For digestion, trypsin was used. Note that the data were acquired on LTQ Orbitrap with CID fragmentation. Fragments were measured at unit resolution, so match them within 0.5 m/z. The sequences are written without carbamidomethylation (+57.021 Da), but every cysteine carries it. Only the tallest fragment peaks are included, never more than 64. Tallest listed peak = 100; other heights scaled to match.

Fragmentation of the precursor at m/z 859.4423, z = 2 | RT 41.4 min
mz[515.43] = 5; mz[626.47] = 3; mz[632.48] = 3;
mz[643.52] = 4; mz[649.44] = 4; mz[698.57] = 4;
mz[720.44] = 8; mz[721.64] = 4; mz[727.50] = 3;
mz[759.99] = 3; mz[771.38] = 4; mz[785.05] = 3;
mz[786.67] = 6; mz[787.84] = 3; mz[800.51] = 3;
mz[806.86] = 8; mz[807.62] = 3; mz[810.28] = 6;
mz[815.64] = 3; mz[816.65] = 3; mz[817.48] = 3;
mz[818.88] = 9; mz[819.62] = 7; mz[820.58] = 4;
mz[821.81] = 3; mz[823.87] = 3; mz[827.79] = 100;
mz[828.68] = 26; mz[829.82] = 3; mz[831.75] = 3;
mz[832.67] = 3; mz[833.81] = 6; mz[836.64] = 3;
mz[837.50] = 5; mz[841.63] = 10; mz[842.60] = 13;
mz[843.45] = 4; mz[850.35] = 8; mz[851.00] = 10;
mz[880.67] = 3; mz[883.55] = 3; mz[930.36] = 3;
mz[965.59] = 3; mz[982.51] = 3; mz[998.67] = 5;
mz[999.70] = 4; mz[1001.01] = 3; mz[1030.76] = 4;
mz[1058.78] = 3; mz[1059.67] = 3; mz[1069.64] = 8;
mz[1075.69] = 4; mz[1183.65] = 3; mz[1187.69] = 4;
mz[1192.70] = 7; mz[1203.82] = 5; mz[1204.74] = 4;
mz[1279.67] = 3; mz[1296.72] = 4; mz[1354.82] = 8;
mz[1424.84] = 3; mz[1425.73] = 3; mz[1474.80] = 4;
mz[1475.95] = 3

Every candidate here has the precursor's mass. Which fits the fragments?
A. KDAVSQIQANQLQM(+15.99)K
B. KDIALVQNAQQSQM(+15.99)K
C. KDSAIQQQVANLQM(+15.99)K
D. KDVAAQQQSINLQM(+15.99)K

The answer is C.

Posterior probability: 0.90
Peak identities:
y5: 649.44
y6: 720.44
y7: 819.62
y9: 1075.69
y10: 1203.82
y13: 1474.80
b5: 515.43
b6: 643.52
b7: 771.38
b9: 998.67
b10: 1069.64
b11: 1183.65
b12: 1296.72
b13: 1424.84
y5-NH3: 632.48
b6-NH3: 626.47
y7 isotope: 820.58
b9 isotope: 999.70
y10 isotope: 1204.74
b13 isotope: 1425.73
y13 isotope: 1475.95